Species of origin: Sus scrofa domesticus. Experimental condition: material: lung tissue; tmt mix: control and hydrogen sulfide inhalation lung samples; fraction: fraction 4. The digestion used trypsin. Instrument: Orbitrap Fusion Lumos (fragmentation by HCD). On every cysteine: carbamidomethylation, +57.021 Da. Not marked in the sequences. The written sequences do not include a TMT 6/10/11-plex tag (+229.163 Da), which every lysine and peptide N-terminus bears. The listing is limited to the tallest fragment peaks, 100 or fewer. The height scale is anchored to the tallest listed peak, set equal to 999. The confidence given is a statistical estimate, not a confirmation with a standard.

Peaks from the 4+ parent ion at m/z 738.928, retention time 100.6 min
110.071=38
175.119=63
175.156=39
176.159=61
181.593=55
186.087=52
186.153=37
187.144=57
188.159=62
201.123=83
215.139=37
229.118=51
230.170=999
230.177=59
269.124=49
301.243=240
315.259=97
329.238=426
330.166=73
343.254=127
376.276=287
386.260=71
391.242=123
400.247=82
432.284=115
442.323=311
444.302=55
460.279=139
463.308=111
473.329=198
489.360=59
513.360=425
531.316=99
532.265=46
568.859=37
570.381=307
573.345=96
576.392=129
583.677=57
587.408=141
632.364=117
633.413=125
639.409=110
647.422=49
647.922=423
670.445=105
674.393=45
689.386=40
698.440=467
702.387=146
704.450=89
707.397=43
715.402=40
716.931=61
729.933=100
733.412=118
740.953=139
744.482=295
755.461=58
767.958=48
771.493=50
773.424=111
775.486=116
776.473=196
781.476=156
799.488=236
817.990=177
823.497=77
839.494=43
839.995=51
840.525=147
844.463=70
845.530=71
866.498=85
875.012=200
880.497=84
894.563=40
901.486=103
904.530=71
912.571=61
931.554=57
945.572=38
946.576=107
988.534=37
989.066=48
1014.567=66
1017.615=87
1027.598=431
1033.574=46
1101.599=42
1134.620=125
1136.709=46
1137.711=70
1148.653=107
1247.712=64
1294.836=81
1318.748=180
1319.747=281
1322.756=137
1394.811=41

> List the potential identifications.
#1 VLAGQTLDINM[Oxidation]AGEPKPNRPK - 99%

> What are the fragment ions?
230.170 [intact tag]; 301.243 [a(1)]; 329.238 [b(1)]; 330.166 [TLD internal]; 376.276 [y(1)]; 432.284 [y(7) 3+]; 442.323 [b(2)]; 473.329 [y(2)]; 513.360 [b(3)]; 570.381 [b(4)]; 639.409 [y(7)-NH3 2+]; 647.922 [y(7) 2+]; 670.445 [a(5)]; 698.440 [b(5)]; 740.953 [y(9) 2+]; 767.958 [y(10)-NH3 2+]; 771.493 [a(6)]; 776.473 [y(10) 2+]; 781.476 [b(6)-H2O]; 799.488 [b(6)]; 823.497 [y(5)-NH3]; 840.525 [y(5)]; 894.563 [b(7)-H2O]; 912.571 [b(7)]; 1027.598 [b(8)]; 1294.836 [y(7)]
Probable second peptide in the scan: VMATTPASLK [z=2] - 460.279 [b(2)]; 489.360 [y(2)]; 531.316 [b(3)]; 576.392 [y(3)]; 632.364 [b(4)]; 733.412 [b(5)]; 744.482 [y(5)]; 845.530 [y(6)]; 946.576 [y(7)]; 988.534 [b(8)]; 1017.615 [y(8)]; 1148.653 [y(9)]